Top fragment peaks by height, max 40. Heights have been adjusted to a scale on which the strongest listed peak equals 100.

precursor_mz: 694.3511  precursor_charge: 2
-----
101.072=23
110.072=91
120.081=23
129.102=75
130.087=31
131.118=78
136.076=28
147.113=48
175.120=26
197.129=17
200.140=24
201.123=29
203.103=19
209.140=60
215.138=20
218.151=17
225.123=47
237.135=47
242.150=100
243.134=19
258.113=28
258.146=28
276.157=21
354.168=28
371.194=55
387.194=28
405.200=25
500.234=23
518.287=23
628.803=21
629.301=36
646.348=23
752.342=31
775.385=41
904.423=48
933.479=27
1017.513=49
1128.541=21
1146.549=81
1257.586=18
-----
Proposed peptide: none found
Precursor neutral mass: 1386.688 Da

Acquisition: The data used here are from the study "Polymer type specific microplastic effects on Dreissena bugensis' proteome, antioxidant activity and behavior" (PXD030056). Species sampled: Dreissena rostriformis bugensis. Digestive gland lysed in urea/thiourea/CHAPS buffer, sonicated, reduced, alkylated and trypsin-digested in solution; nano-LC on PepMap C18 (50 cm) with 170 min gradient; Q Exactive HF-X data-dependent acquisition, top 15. Sample details: material: digestive gland. Digest: trypsin. The mass spectrometer was Q Exactive HF-X.